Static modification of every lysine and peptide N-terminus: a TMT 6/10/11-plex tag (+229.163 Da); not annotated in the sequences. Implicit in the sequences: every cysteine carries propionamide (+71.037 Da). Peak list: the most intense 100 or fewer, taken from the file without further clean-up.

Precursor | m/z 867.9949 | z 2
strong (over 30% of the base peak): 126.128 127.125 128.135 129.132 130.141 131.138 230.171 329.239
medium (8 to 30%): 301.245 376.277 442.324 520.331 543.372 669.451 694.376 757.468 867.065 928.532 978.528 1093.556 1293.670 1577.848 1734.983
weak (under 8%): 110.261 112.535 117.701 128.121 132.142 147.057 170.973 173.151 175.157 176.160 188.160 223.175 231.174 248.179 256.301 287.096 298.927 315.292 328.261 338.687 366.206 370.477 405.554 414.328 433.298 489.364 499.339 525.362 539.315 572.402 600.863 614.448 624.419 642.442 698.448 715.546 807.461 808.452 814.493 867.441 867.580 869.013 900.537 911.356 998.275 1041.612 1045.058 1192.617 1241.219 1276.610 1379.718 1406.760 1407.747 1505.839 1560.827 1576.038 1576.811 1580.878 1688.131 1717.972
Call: VITVDGNICSGK
Estimated probability: 99%
Molecular formula: C69[13C]8H133N17[15N]2O23S
Error: +0.1 ppm
Matched intensity: 84%
Source protein: NADH dehydrogenase [ubiquinone] 1 alpha subcomplex subunit 10, mitochondrial (Ndufa10, Q99LC3)
Position in protein: 59-70
Organism: Mus musculus
Measured neutral mass: 1733.975 Da
Identified fragments: y(1)+ = 376.277 | y(2)+ = 433.298 | y(3)+ = 520.331 | y(4)+ = 694.376 | y(5)+ = 807.461 | y(7)+ = 978.528 | y(8)+ = 1093.556 | y(9)+ = 1192.617 | y(10)+ = 1293.670 | y(11)+ = 1406.760 | b(1)+ = 329.239 | b(2)+ = 442.324 | b(3)+ = 543.372 | b(4)+ = 642.442 | b(5)+ = 757.468 | b(6)+ = 814.493 | b(7)+ = 928.532 | b(8)+ = 1041.612 | b(3)-H2O+ = 525.362 | a(1)+ = 301.245 | a(2)+ = 414.328 | a(4)+ = 614.448 | a(7)+ = 900.537 | precursor+ = 1734.983 | cleaved tag = 230.171 | tag reporter = 126.128 | tag reporter = 127.125 | tag reporter = 128.121 | tag reporter = 128.135 | tag reporter = 129.132 | tag reporter = 130.141 | tag reporter = 131.138 | tag reporter M+1 = 132.142 | cleaved tag M+1 = 231.174

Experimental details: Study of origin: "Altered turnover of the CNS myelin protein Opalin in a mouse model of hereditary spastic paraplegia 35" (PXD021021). In terms of species, the sample is from Mus musculus. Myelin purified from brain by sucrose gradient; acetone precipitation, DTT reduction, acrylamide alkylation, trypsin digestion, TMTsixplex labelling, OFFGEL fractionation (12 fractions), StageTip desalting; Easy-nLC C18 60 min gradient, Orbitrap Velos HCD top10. Sample details: material: brain myelin; mixed conditions: wild type and FA2H knockout at 6, 13 and 17 months. Protein digestion was performed with trypsin. Instrument | LTQ Orbitrap Velos. These are deconvoluted peaks, so an ion of higher charge, the precursor included, can appear at its 1+ m/z.